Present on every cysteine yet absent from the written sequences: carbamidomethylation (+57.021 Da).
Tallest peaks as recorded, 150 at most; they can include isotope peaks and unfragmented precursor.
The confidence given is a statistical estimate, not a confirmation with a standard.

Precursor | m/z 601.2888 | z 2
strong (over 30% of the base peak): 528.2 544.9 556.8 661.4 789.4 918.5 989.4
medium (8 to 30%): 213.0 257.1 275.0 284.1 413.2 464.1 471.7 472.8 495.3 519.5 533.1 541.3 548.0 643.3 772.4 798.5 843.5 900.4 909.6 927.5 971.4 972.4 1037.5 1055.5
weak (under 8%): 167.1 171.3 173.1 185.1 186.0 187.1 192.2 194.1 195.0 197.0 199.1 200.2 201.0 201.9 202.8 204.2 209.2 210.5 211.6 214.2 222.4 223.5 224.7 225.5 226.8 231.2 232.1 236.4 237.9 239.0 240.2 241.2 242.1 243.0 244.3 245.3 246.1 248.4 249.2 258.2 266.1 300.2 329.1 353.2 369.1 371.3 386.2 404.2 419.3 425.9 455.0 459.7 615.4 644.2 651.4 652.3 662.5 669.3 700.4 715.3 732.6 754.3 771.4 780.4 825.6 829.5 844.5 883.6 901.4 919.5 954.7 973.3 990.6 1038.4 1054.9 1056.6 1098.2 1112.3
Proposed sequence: [+42.0106]-AVAEQKEEQGA
Probability: 0.85
Elemental formula: C49H80N14O21
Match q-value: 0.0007
Neutral mass: 1200.563 Da
Order not shown by the fragments: none
Explained peaks:
a2+ 185.1
b2-H2O+ 195.0
b2+ 213.0
y3-H2O+ 257.1
b3-H2O+ 266.1
y3+ 275.0
b3+ 284.1
y4+ 404.2
b4+ 413.2
y8++ 459.7
y9++ 495.3
b9++ 528.2
y5+ 533.1
b5+ 541.3
y10++ 544.9
b10++ 556.8
y6-H2O+ 643.3
y6+ 661.4
y6+ isotope 662.5
b6+ 669.3
y7-H2O+ 771.4
y7-NH3+ 772.4
b7-H2O+ 780.4
y7+ 789.4
b7+ 798.5
y8-H2O+ 900.4
b8-H2O+ 909.6
y8+ 918.5
y8+ isotope 919.5
b8+ 927.5
y9-NH3+ 972.4
y9-NH3+ isotope 973.3
y9+ 989.4
y9+ isotope 990.6
b9-H2O+ 1037.5
b9-H2O+ isotope 1038.4
b9+ 1055.5
b9+ isotope 1056.6

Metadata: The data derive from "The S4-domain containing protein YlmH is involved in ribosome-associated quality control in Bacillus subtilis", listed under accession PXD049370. Species sampled: Bacillus subtilis subsp. subtilis str. 168. The study looks for new ribosome rescue factors in Bacillus subtilis and identifies YlmH as a ribosome-associated quality control factor. Proteomics of anti-FLAG pull-downs (YlmH-FLAG, other tagged proteins and an untagged control) confirmed that YlmH co-purifies with 50S ribosomal subunit proteins. Sample conditions: strain: 168; material: cells; medium: LB; extract: anti-FLAG affinity pull-down, in-gel tryptic digest. Enzymatic digestion was performed using trypsin. Instrument for these spectra: Q Exactive Plus. Expect fragment mass errors of up to 0.5 m/z.